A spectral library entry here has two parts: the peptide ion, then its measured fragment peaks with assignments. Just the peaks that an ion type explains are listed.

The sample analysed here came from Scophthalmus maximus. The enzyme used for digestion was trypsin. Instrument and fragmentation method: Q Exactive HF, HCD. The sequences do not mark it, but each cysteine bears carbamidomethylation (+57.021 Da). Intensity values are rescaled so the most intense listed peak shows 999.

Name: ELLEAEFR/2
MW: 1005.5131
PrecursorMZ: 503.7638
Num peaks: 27
120.081 105 immonium F
158.093 35 y(1)-17
175.119 204 y(1)
183.077 25 internal EA-18
199.180 52 internal LL-28
201.088 22 internal EA
215.139 863 a(2)
225.124 102 b(2)-18
227.176 28 internal LL
243.134 488 b(2)
305.159 50 y(2)-17
314.171 21 internal LEA
322.187 279 y(2)
338.207 97 b(3)-18
356.219 28 b(3)
373.697 16 y(6)-18^2
382.699 46 y(6)^2
433.218 16 y(3)-18
434.206 14 y(3)-17
443.215 15 internal LEAE
451.231 165 y(3)
467.252 28 b(4)-18
522.267 737 y(4)
633.299 174 y(5)-18
651.309 999 y(5)
764.393 804 y(6)
877.483 29 y(7)
Reliability: firm

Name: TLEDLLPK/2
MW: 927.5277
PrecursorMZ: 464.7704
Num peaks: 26
129.102 60 y(1)-18
130.086 26 y(1)-17
147.113 50 y(1)
183.150 30 internal LP-28
187.144 999 a(2)
197.129 18 b(2)-18
199.180 168 internal LL-28
211.145 16 internal LP
215.139 174 b(2)
226.153 66 y(2)-18
227.175 44 internal LL
243.135 20 internal LE
244.166 518 y(2)
245.077 24 internal ED
340.152 16 internal LED-18
357.251 39 y(3)
358.162 98 internal LED
414.246 13 y(7)^2
455.769 16 p-18^2
459.212 13 b(4)
470.335 52 y(4)
471.246 47 internal LEDL
585.362 85 y(5)
696.393 45 y(6)-18
714.402 475 y(6)
827.490 63 y(7)
Reliability: firm

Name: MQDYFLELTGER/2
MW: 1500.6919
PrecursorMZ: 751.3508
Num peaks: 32
120.081 195 immonium F
136.076 149 immonium Y
175.119 172 y(1)
197.128 22 internal LT-18
215.139 62 internal LT
216.099 23 internal QD-28
232.111 29 a(2)
243.080 150 b(2)-17
243.134 42 internal LE
244.093 156 internal QD
260.106 359 b(2)
279.099 34 internal DY
344.182 34 internal ELT
358.106 52 b(3)-17
361.184 108 y(3)
375.133 410 b(3)
407.156 56 internal QDY
426.166 63 internal DYF
462.231 165 y(4)
510.200 98 a(4)
521.171 24 b(4)-17
538.197 72 b(4)
575.314 257 y(5)
676.830 90 y(11)-18^2
704.357 428 y(6)
817.441 604 y(7)
947.487 20 y(8)-17
964.510 677 y(8)
1127.574 401 y(9)
1242.600 999 y(10)
1353.634 96 y(11)-17
1370.664 68 y(11)
Reliability: firm

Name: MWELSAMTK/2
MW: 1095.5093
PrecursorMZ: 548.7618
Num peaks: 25
129.103 90 y(1)-18
130.087 57 y(1)-17
147.113 117 y(1)
159.076 29 internal SA
159.092 202 immonium W
230.150 27 y(2)-18
248.160 152 y(2)
254.151 25 internal LSA-18
272.160 28 internal LSA
288.135 23 internal WE-28
290.132 865 a(2)
316.128 86 internal WE
318.126 328 b(2)
361.186 18 y(3)-18
379.201 104 y(3)
429.213 20 internal WEL
447.172 102 b(3)
450.238 98 y(4)
474.730 142 y(8)-17^2
537.270 268 y(5)
650.353 438 y(6)
718.320 22 b(6)
761.387 168 y(7)-18
779.396 999 y(7)
965.475 433 y(8)
Reliability: firm